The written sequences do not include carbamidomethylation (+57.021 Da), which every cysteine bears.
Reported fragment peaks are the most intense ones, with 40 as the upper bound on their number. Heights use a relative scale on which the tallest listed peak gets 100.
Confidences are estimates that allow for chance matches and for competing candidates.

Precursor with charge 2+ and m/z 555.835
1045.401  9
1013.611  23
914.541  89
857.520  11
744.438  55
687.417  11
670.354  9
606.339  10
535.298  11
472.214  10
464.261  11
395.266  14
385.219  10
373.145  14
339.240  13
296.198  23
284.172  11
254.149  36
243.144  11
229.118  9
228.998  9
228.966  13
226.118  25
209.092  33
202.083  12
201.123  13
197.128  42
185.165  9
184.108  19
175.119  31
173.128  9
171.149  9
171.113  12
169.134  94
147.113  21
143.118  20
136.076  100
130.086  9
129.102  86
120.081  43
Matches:
- PVGIGGLAGLTR (confidence 99%)
Mods: none; Theoretical neutral mass: 1109.6557 Da; Bond coverage: 6 of 11; Neutral mass: 1109.655 Da; Order not shown by the fragments: G6-T11
Assignments: 169.13 = a2, 175.12 = y1, 197.13 = b2, 254.15 = b3, 687.42 = y7, 744.44 = y8, 857.52 = y9, 914.54 = y10, 1013.61 = y11

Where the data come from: Conditions of this sample: organism: Metallosphaera javensis and Candidatus Micrarchaeota ARM-1; material: whole cells; treatment: co-culture with symbiont ARM-1. Enzyme: trypsin. The peptide ions were fragmented by HCD; the mass spectrometer was Orbitrap Exploris 480.